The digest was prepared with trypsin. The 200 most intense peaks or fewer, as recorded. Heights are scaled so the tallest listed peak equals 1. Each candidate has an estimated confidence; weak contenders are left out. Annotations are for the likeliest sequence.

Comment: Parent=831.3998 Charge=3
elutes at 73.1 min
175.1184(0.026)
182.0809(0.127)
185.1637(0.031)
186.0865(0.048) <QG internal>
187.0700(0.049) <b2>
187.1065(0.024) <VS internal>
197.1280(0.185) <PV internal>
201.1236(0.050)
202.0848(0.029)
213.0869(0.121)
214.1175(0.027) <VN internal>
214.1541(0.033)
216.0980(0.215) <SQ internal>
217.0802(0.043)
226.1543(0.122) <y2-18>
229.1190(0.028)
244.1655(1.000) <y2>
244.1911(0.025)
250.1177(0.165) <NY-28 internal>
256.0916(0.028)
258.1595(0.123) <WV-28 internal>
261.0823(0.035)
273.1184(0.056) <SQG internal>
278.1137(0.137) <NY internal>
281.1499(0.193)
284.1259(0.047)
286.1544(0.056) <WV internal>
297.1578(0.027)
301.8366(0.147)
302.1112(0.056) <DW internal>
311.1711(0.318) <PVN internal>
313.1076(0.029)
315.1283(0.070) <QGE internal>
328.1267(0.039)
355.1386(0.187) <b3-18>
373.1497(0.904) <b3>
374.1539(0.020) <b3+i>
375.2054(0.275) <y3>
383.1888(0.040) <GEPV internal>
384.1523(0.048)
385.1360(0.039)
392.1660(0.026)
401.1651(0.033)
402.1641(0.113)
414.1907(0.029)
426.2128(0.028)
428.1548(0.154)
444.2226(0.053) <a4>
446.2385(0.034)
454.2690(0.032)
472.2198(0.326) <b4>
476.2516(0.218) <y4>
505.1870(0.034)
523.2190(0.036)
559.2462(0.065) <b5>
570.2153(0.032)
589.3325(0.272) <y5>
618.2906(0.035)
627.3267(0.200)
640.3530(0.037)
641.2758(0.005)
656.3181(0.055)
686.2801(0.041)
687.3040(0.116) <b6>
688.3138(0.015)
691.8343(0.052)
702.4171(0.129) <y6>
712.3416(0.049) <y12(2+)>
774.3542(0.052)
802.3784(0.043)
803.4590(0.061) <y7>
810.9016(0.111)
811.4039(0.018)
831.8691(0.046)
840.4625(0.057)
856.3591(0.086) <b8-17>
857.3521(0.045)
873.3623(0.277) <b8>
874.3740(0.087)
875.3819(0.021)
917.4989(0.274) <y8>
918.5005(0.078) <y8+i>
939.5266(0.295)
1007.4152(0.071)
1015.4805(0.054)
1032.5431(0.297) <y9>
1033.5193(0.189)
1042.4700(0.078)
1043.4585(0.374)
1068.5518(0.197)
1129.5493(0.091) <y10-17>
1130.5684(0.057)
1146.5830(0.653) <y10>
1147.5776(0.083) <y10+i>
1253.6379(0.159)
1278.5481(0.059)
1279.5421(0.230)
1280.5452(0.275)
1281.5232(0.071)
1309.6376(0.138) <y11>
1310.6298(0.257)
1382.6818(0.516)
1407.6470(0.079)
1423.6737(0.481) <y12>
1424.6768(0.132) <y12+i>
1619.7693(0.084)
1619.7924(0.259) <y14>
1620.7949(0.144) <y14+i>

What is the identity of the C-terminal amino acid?
Lysine, i.e. K.

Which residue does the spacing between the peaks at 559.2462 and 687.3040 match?
The interval measures 128.0578 and matches glutamine (Q), residue mass 128.0586.

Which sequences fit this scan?
- ADWVSQGEPVNYNDNTLLTMPK	99%

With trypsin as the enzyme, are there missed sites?
It has none.